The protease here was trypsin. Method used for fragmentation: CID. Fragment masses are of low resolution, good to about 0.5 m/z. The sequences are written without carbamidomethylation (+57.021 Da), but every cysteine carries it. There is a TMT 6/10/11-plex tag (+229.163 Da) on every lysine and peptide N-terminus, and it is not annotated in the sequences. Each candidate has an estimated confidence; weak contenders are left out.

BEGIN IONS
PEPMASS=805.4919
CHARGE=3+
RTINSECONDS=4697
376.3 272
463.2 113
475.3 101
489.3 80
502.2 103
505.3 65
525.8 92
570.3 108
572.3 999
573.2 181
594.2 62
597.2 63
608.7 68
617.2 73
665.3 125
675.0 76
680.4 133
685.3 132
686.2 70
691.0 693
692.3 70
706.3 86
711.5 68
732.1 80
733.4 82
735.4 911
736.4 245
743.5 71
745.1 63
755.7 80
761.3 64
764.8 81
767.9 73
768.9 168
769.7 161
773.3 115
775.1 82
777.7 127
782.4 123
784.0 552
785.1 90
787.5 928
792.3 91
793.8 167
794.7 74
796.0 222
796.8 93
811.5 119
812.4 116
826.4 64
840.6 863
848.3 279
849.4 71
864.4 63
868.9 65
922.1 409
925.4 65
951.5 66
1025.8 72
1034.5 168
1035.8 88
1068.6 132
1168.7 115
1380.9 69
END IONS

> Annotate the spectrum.
y(1) 376.3, y(2) 475.3, y(3) 572.3, y(4) 735.4, y(5) 848.3, y(6) 1034.5, b(5) 811.5, b(8) 1068.6, b(9)^2+ 570.3, b(11) 1380.9, b(11)^2+ 691.0, b(12)^2+ 784.0, b(13)^2+ 840.6, b(14)^2+ 922.1, y(11)-H2O^2+ 764.8, b(7)-H2O 951.5, b(8)-H2O^2+ 525.8, b(12)-H2O^2+ 775.1, y(3) M+1 573.2, y(4) M+1 736.4, y(5) M+1 849.4

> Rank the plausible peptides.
{"LLQQVGTVAQLWIYPVK": "99%"}

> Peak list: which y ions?
y1, y2, y3, y4, y5 and y6.

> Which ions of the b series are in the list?
b5, b8, b9, b11, b12, b13 and b14.